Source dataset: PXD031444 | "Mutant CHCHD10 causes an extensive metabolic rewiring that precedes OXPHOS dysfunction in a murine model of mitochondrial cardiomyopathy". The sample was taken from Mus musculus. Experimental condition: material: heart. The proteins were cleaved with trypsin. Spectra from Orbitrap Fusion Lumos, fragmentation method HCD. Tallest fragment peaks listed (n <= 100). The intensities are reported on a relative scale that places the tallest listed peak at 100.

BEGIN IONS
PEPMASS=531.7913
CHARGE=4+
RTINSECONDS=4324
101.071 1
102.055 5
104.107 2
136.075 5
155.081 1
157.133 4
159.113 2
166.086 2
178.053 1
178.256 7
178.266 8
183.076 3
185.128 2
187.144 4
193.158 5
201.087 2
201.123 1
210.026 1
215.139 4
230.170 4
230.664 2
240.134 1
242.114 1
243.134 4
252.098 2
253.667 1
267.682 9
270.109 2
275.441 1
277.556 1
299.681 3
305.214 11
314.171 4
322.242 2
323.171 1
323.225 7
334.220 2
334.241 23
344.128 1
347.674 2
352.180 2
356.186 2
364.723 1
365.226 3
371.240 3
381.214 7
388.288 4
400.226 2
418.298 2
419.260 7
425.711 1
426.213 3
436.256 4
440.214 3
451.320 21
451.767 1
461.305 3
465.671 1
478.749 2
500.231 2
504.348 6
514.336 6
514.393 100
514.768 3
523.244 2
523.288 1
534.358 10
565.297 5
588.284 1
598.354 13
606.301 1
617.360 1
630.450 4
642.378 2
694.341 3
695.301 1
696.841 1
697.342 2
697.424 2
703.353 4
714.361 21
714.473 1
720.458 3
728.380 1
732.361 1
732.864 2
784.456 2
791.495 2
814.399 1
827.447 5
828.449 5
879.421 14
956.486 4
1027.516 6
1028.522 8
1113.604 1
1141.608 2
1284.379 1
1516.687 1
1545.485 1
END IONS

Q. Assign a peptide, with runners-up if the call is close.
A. TIRPMDIEAIEASVM[Oxidation]K[TMTpro], 0.99

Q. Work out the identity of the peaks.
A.
- 102.06: E immonium
- 187.14: a2
- 215.14: b2
- 267.68: y2-CH4SO(2+)
- 299.68: y2(2+)
- 305.21: tag ion
- 371.24: b3
- 451.32: y1
- 478.75: b8(2+)
- 534.36: y2-CH4SO
- 598.35: y2
- 697.42: y3
- 714.36: b6
- 720.46: y4-CH4SO
- 784.46: y4
- 791.50: y5-CH4SO
- 827.45: b7
- 828.45: b7 M+1
- 956.49: b8
- 1027.52: b9
- 1028.52: b9 M+1

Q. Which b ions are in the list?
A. b2, b3, b6, b7, b8 and b9.

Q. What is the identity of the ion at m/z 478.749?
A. The signal at m/z 478.749 corresponds to b8(2+), namely the first 8 residues (TIRPMDIE), charge 2+.

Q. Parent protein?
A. Pyruvate dehydrogenase E1 component subunit beta, mitochondrial (Pdhb, Q9D051), residues 270 to 285.